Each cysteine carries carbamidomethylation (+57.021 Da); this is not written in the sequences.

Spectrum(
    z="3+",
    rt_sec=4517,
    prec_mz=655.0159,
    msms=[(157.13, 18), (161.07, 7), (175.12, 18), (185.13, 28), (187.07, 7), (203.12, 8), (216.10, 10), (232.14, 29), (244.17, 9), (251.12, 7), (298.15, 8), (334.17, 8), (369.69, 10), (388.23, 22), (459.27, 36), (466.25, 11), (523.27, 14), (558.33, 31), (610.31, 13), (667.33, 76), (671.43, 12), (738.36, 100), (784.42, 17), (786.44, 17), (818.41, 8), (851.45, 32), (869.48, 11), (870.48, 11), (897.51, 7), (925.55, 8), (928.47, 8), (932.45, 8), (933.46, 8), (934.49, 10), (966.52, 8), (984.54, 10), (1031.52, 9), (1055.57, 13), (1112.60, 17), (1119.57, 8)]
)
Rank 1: IAADKGLDLSQIAGSGPHGR
Confidence: almost certain, 99%
Alternative assignments: -
Mods: none
Calculated monoisotopic mass: 1962.0283 Da
Error: -1.2 ppm
Explained intensity: 63%
Bond coverage: 12 of 19
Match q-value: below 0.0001
Source protein: Acetyltransferase component of pyruvate dehydrogenase complex (pdhC, Q5LR87)
Precursor neutral mass: 1962.026 Da
Peaks accounted for:
175.12 → y(1)
232.14 → y(2)
466.25 → y(4)
523.27 → y(5)
610.31 → y(6)
667.33 → y(7)
334.17 → y(7)++
738.36 → y(8)
369.69 → y(8)++
851.45 → y(9)
185.13 → b(2)
784.42 → b(8)
897.51 → b(9)
984.54 → b(10)
1112.60 → b(11)
966.52 → b(10)-H2O
157.13 → a(2)
187.07 → int AD
216.10 → int SQ

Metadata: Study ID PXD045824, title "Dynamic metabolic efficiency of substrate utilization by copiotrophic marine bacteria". Organisms in this study: Alteromonas macleodii and Ruegeria pomeroyi DSS-3. Recorded for this sample: strain: DSS-3; material: cells; medium: acetate. Proteolysis was carried out with trypsin. Spectra were acquired on Orbitrap Fusion.